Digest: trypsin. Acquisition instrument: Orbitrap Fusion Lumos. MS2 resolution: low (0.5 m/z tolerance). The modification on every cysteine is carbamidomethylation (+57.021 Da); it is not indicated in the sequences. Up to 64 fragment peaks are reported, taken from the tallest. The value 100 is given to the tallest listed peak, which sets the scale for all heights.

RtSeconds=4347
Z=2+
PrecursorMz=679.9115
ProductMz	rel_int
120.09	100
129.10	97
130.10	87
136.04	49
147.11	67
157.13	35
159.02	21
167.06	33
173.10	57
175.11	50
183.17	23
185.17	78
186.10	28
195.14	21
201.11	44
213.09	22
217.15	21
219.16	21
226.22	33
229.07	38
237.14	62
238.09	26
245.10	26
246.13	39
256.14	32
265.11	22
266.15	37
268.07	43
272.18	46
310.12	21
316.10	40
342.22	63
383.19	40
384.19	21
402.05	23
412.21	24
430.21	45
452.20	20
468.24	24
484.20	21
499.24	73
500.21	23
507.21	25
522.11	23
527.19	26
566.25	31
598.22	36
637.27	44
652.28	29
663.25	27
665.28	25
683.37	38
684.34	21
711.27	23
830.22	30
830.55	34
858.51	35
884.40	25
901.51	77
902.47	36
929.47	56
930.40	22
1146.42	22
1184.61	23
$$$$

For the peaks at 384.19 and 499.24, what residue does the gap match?
Between the peaks lies a gap of 115.05, matching aspartate (D), for which the residue mass is 115.03.

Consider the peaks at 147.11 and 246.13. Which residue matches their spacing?
For a gap of 99.02, the match is valine (V), with residue mass 99.07.

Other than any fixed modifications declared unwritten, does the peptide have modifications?
No, none.

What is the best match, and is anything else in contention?
RKVDLVFAPSVK (prob. 99%)

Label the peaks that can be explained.
  120.09 imm F
  129.10 a1
  147.11 y1
  246.13 y2
  384.19 b3
  412.21 y4-H2O
  430.21 y4
  484.20 y5-NH3
  499.24 b4
  500.21 b4 M+1
  711.27 b6
  858.51 b7
  929.47 b8
  930.40 b8 M+1
  1184.61 y11-H2O